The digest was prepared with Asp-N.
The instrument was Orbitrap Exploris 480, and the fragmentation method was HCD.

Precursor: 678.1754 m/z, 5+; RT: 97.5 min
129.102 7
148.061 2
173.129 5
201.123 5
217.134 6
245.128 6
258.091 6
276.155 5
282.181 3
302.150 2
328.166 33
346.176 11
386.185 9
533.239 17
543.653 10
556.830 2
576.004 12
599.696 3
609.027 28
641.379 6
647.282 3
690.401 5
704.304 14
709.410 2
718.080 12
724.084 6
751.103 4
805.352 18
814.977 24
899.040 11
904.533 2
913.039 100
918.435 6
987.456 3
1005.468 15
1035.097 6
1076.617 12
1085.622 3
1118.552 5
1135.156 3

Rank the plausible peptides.
DSSKRKLTLTRLASAPVPFTVLSLTGNPC[+57.0215]KE
Probability: 0.99

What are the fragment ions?
ion	m/z
y1+	148.061
int(TV-CO)	173.129
int(TV)	201.123
int(PF-CO)	217.134
int(PF)	245.128
int(PC[+57.0215])	258.091
y2+	276.155
int(PFT-H2O)	328.166
int(PFT)	346.176
int(PC[+57.0215]K)	386.185
y4+	533.239
b15+++	543.653
b10-H2O++	556.830
b16+++	576.004
b17+++	609.027
b18+++	641.379
y5+	647.282
b19+++	690.401
y6+	704.304
b20+++	724.084
y7+	805.352
b15++	814.977
b17++	913.039
y8+	918.435
y9-H2O+	987.456
y9+	1005.468
b19++	1035.097
b20-H2O++	1076.617
b20++	1085.622
y10+	1118.552
b21++	1135.156